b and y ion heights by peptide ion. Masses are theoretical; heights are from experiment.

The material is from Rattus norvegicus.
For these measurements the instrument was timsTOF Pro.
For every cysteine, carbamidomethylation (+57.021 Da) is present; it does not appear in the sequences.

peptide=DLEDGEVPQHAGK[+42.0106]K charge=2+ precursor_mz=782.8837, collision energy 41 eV
- 229.118;200 "b2+"
- 317.218;259 "y2+"
- 358.161;390 "b3+"
- 374.240;496 "y3+"
- 445.277;394 "y4+"
- 473.188;248 "b4+"
- 530.209;190 "b5+"
- 582.336;539 "y5+"
- 659.252;729 "b6+"
- 710.394;317 "y6+"
- 758.320;277 "b7+"
- 807.447;999 "y7+"
- 906.516;251 "y8+"
- 1035.558;175 "y9+"
- 1092.580;397 "y10+"
- 1120.491;91 "b10+"
- 1191.528;98 "b11+"
- 1207.607;211 "y11+"
- 1336.649;171 "y12+"

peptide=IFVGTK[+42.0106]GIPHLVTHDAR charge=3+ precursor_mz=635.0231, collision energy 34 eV
- 246.156;230 "y2+"
- 261.160;380 "b2+"
- 360.228;248 "b3+"
- 474.754;346 "y8++"
- 498.242;300 "y4+"
- 518.297;123 "b5+"
- 523.281;600 "y9++"
- 579.823;132 "y10++"
- 599.290;368 "y5+"
- 608.333;420 "y11++"
- 688.403;116 "b6+"
- 693.386;411 "y12++"
- 698.358;184 "y6+"
- 743.910;267 "y13++"
- 745.424;208 "b7+"
- 772.421;530 "y14++"
- 811.442;242 "y7+"
- 821.955;530 "y15++"
- 895.489;325 "y16++"
- 948.501;116 "y8+"
- 1045.554;999 "y9+"
- 1158.638;129 "y10+"
- 1215.659;116 "y11+"

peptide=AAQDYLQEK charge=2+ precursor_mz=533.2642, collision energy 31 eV
- 271.140;720 "b3+"
- 404.214;801 "y3+"
- 517.298;511 "y4+"
- 662.314;500 "b6+"
- 680.361;488 "y5+"
- 795.388;848 "y6+"
- 919.416;999 "b8+"
- 923.447;279 "y7+"

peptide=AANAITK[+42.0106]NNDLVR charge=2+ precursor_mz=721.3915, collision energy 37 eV
- 257.124;556 "b3+"
- 274.187;378 "y2+"
- 328.162;718 "b4+"
- 387.271;497 "y3+"
- 441.246;540 "b5+"
- 502.298;362 "y4+"
- 542.293;340 "b6+"
- 616.341;427 "y5+"
- 712.399;113 "b7+"
- 730.384;454 "y6+"
- 826.442;211 "b8+"
- 900.490;378 "y7+"
- 1001.537;999 "y8+"
- 1114.621;626 "y9+"
- 1168.596;59 "b11+"
- 1185.659;275 "y10+"
- 1299.702;173 "y11+"

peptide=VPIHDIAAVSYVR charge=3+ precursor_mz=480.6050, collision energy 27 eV
- 409.232;831 "b8++"
- 437.251;420 "y3+"
- 447.271;386 "b4+"
- 524.283;487 "y4+"
- 562.298;604 "b5+"
- 565.801;999 "y10++"
- 622.343;588 "y11++"
- 623.351;957 "y5+"
- 670.870;512 "y12++"
- 675.382;856 "b6+"
- 694.388;327 "y6+"
- 746.420;856 "b7+"
- 765.425;403 "y7+"
- 817.457;680 "b8+"
- 878.509;378 "y8+"

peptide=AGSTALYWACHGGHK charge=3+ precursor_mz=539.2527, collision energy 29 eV
- 284.172;470 "y2+"
- 388.183;771 "b5+"
- 398.215;738 "y4+"
- 476.714;457 "y8++"
- 535.274;353 "y5+"
- 558.246;797 "y9++"
- 614.788;973 "y10++"
- 650.306;999 "y11++"
- 695.304;261 "y6+"
- 700.830;438 "y12++"
- 744.346;575 "y13++"
- 766.341;346 "y7+"
- 772.857;627 "y14++"
- 952.421;157 "y8+"
- 1115.484;85 "y9+"

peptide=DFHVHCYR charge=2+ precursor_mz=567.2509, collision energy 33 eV
- 263.103;118 "b2+"
- 338.182;82 "y2+"
- 400.162;226 "b3+"
- 498.213;241 "y3+"
- 499.230;119 "b4+"
- 635.272;999 "y4+"
- 636.289;112 "b5+"
- 734.340;632 "y5+"
- 796.320;133 "b6+"
- 871.399;76 "y6+"
- 959.383;72 "b7+"

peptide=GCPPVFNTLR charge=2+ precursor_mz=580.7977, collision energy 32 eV
- 503.294;702 "y4+"
- 650.362;450 "y5+"
- 749.430;999 "y6+"
- 846.483;472 "y7+"
- 873.392;977 "b8+"
- 943.536;955 "y8+"

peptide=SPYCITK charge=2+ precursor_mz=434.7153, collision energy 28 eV
- 248.160;406 "y2+"
- 361.245;348 "y3+"
- 521.275;294 "y4+"
- 621.270;67 "b5+"
- 684.339;999 "y5+"
- 781.391;446 "y6+"

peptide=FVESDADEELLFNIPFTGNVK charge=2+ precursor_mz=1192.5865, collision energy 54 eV
- 247.144;763 "b2+"
- 417.246;573 "y4+"
- 463.219;662 "b4+"
- 578.246;494 "b5+"
- 649.283;292 "b6+"
- 762.414;932 "y7+"
- 764.310;707 "b7+"
- 875.499;281 "y8+"
- 893.352;505 "b8+"
- 989.541;236 "y9+"
- 1022.395;561 "b9+"
- 1135.479;517 "b10+"
- 1249.694;999 "y11+"
- 1362.778;561 "y12+"

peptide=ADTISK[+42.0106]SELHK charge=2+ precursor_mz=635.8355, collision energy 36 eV
- 284.172;456 "y2+"
- 288.119;617 "b3+"
- 397.256;200 "y3+"
- 401.203;39 "b4+"
- 488.235;161 "b5+"
- 526.298;295 "y4+"
- 613.330;999 "y5+"
- 658.341;300 "b6+"
- 745.373;135 "b7+"
- 783.436;169 "y6+"
- 870.468;803 "y7+"
- 874.415;248 "b8+"
- 983.552;326 "y8+"
- 987.499;330 "b9+"
- 1084.600;100 "y9+"
- 1124.558;256 "b10+"
- 1199.627;230 "y10+"